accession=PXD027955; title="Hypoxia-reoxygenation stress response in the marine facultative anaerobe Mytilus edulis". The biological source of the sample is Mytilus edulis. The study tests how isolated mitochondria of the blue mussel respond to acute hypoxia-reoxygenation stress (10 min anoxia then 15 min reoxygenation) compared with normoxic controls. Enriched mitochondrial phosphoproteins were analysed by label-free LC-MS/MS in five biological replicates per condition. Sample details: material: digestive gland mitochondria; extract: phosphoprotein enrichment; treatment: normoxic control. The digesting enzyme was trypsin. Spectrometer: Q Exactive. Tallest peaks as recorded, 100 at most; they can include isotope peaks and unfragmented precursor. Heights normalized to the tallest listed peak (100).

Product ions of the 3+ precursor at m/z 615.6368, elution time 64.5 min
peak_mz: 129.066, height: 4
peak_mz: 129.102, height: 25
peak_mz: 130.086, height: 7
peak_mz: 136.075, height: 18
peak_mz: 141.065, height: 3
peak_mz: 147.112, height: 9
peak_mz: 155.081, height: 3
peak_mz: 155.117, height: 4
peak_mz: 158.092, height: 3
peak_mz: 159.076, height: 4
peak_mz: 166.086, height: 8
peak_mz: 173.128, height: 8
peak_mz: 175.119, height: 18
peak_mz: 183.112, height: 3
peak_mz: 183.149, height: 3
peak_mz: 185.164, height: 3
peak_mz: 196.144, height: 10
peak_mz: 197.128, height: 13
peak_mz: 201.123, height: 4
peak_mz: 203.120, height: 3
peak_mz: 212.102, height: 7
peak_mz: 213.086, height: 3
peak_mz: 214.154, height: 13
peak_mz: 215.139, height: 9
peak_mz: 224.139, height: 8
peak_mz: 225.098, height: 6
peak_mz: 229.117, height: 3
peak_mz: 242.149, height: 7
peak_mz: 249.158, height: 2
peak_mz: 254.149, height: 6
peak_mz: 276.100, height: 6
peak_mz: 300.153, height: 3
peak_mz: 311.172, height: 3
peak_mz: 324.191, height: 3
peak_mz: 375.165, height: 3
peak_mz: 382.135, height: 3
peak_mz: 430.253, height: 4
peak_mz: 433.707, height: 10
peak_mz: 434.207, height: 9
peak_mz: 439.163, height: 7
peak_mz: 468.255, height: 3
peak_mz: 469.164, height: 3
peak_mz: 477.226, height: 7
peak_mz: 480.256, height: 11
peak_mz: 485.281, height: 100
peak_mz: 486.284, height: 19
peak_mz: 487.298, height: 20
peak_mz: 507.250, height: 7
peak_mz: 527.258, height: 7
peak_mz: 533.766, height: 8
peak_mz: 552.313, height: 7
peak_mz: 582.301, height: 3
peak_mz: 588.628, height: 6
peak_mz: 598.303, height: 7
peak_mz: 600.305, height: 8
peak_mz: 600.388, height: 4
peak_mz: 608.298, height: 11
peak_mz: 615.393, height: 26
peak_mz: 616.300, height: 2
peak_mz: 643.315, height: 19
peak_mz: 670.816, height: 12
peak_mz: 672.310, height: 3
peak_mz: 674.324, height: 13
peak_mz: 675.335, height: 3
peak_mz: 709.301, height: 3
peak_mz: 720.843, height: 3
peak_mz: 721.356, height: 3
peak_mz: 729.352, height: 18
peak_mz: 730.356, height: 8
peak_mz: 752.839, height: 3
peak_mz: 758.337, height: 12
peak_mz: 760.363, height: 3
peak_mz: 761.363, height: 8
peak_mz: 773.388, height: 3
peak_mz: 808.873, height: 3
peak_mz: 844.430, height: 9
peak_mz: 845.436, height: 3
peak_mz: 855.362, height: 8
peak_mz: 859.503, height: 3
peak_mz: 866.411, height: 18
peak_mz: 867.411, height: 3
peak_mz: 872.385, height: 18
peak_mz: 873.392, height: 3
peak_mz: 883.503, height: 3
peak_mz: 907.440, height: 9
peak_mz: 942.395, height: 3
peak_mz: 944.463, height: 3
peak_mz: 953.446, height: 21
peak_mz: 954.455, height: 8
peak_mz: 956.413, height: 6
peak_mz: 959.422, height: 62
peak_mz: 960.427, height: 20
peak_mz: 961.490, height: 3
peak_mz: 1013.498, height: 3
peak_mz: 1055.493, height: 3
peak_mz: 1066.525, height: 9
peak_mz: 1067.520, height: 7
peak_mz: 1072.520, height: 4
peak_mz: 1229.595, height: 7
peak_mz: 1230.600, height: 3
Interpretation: QLVM[Oxidation]QYLSHEDPNVR - confident, 99%
Modifications: oxidation on M4; Elemental formula: C79H125N23O26S; Theoretical neutral mass: 1843.8887 Da; Explained intensity: 49%; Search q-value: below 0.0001; Protein's organism: Mytilus edulis; Observed mass: 1843.889 Da
Ions assigned:
m/z 136.075: imm(Y)
m/z 158.092: y1-NH3
m/z 173.128: internal LS-CO
m/z 175.119: y1
m/z 183.112: internal LS-H2O
m/z 201.123: internal LS
m/z 212.102: internal PN
m/z 213.086: internal DP
m/z 214.154: a2
m/z 224.139: b2-H2O
m/z 225.098: internal SH
m/z 242.149: b2
m/z 276.100: internal M[Oxidation]Q
m/z 311.172: internal PNV
m/z 324.191: b3-NH3
m/z 382.135: internal HED
m/z 433.707: y7²⁺
m/z 434.207: y7²⁺+i
m/z 439.163: internal M[Oxidation]QY
m/z 468.255: y4-NH3
m/z 469.164: internal SHED
m/z 477.226: y8²⁺
m/z 485.281: y4
m/z 486.284: y4+i
m/z 533.766: y9²⁺
m/z 552.313: b5-CH4SO
m/z 582.301: y5-H2O
m/z 598.303: b5-H2O
m/z 600.305: y5
m/z 670.816: y11-NH3²⁺
m/z 720.843: y12-CH4SO²⁺
m/z 729.352: y6
m/z 730.356: y6+i
m/z 752.839: y12²⁺
m/z 761.363: b6-H2O
m/z 866.411: y7
m/z 867.411: y7+i
m/z 953.446: y8
m/z 954.455: y8+i
m/z 961.490: b8-H2O
m/z 1066.525: y9
m/z 1067.520: y9+i
m/z 1229.595: y10
m/z 1230.600: y10+i
Probably co-isolated: ASISNDYSAFR (2+, m/z 615.79): b2 159.076, y4 480.256, y5 643.315, y7 872.385, y8 959.422